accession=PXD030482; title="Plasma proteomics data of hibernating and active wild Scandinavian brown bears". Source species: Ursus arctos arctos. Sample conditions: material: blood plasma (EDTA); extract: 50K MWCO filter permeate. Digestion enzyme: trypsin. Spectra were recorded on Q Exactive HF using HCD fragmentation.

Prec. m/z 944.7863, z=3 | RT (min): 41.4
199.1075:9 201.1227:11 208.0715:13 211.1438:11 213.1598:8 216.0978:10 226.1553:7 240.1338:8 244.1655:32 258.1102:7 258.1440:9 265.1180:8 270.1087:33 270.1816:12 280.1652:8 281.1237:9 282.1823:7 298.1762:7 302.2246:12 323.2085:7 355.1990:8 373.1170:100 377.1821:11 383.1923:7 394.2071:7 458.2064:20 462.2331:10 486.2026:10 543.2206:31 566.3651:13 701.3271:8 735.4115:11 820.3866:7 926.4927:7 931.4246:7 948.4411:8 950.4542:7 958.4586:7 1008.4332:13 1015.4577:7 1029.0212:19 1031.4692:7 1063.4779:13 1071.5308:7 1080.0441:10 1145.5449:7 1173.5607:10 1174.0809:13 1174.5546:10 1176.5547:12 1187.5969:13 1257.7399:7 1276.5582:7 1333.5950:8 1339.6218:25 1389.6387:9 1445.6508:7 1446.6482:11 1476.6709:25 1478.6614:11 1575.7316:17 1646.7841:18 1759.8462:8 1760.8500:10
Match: QNMIGMTPTVIAVHYLDQTEQWEK 90%
Modified residues: none
Precursor mass error: -8.9 ppm
Share of listed intensity explained: 27%
Peptide ends: one end was not made by the enzyme
Labelled peaks:
199.1075 9 unassigned
201.1227 11 unassigned
208.0715 13 unassigned
211.1438 11 unassigned
213.1598 8 unassigned
216.0978 10 unassigned
226.1553 7 unassigned
240.1338 8 unassigned
244.1655 32 unassigned
258.1102 7 unassigned
258.1440 9 y2-H2O
265.1180 8 unassigned
270.1087 33 unassigned
270.1816 12 unassigned
280.1652 8 int PTV-H2O
281.1237 9 unassigned
282.1823 7 unassigned
298.1762 7 int PTV
302.2246 12 unassigned
323.2085 7 unassigned
355.1990 8 unassigned
373.1170 100 unassigned
377.1821 11 unassigned
383.1923 7 unassigned
394.2071 7 unassigned
458.2064 20 unassigned
462.2331 10 y3
486.2026 10 unassigned
543.2206 31 unassigned
566.3651 13 unassigned
701.3271 8 y5-H2O
735.4115 11 unassigned
820.3866 7 y6
926.4927 7 unassigned
931.4246 7 y7-NH3
948.4411 8 y7
950.4542 7 unassigned
958.4586 7 unassigned
1008.4332 13 unassigned
1015.4577 7 unassigned
1029.0212 19 y17 2+
1031.4692 7 unassigned
1063.4779 13 y8
1071.5308 7 unassigned
1080.0441 10 unassigned
1145.5449 7 unassigned
1173.5607 10 y20 2+
1174.0809 13 unassigned
1174.5546 10 unassigned
1176.5547 12 y9
1187.5969 13 unassigned
1257.7399 7 unassigned
1276.5582 7 unassigned
1333.5950 8 unassigned
1339.6218 25 y10
1389.6387 9 unassigned
1445.6508 7 unassigned
1446.6482 11 unassigned
1476.6709 25 y11
1478.6614 11 unassigned
1575.7316 17 y12
1646.7841 18 y13
1759.8462 8 y14
1760.8500 10 y14 isotope